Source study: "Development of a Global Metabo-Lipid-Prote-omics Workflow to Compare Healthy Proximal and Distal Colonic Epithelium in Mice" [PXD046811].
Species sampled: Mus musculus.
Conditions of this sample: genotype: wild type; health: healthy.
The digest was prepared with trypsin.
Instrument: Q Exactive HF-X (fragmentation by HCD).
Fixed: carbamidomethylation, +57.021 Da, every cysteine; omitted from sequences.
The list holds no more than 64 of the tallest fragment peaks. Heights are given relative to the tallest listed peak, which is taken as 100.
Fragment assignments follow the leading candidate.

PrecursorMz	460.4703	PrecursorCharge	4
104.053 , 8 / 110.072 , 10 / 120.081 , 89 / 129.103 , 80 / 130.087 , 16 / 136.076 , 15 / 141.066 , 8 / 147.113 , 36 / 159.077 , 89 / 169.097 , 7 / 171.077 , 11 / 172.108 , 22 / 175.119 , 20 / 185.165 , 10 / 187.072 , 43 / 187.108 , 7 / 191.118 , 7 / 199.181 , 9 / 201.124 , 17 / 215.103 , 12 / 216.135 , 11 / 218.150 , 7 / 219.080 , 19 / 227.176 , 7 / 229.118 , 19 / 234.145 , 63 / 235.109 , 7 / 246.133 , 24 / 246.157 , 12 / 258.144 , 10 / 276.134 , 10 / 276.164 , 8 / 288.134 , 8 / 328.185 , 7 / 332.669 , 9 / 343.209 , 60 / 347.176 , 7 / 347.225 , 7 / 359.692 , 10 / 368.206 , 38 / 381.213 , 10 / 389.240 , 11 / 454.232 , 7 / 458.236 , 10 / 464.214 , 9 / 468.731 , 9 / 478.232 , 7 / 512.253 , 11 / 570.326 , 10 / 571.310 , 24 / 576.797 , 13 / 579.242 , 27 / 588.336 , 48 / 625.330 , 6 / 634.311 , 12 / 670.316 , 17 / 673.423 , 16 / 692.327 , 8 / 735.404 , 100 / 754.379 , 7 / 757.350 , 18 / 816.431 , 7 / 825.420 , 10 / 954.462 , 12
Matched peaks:
y1 +R: 175.119
y2 +A: 246.157
y3 +P: 343.209
y3^2: 172.108
y4 +D: 458.236
y6 +PD: 670.316
y7 +S: 757.350
b4: 464.214
b5 +D: 579.242
b6 +L: 692.327
int. DFKS: 478.232
imm F: 120.081
imm Y: 136.076
Sequences that fit:
1) N(+0.98)GKYDLDFKSPDDPAR | 0.95
Mods: deamidation on N1 | Elemental formula: C80H119N21O29 | Monoisotopic mass: 1837.8483 Da | Cleavages seen: 9 of 15 | Observed mass: 1837.852 Da